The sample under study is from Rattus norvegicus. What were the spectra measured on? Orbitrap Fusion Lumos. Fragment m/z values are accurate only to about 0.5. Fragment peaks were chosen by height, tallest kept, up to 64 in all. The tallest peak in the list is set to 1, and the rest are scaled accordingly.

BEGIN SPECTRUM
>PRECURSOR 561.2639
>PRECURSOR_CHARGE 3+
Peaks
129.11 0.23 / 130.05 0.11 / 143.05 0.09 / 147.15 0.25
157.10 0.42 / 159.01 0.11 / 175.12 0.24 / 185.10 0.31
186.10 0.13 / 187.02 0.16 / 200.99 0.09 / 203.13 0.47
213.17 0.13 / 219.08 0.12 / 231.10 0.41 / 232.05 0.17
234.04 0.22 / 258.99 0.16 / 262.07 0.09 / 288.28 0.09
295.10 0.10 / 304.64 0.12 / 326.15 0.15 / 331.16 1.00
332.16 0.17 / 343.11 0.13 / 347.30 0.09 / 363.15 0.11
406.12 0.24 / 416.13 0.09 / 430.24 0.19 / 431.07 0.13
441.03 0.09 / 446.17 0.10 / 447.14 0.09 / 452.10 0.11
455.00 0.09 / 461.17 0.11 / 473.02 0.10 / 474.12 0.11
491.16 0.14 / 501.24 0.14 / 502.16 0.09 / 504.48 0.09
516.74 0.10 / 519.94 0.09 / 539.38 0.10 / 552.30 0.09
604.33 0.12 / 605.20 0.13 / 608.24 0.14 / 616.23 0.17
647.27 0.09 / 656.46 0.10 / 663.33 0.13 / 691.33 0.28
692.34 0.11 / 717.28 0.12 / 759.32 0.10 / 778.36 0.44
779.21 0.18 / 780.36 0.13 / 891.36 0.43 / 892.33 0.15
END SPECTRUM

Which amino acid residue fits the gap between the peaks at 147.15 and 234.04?
The step is 86.89; serine (S) has residue mass 87.03 and matches it.

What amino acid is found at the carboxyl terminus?
K = lysine.

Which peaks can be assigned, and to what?
y3	331.16
a2	157.10
b4 2+	231.10
b2	185.10
y1	147.15
y1-H2O	129.11
y2	234.04
y4	430.24
y6	616.23
y5	501.24
b5	608.24
y7	717.28
b4	461.17

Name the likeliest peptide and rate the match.
ALEM[Oxidation]M[Oxidation]AGQTTDAVPSK
Conf.: 99%

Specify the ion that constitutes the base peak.
Identity of m/z 331.16: y3 - the last 3 residues (PSK), charge 1+.

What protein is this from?
Microtubule-associated protein 4 (Map4, Q5M7W5), residues 240 to 255.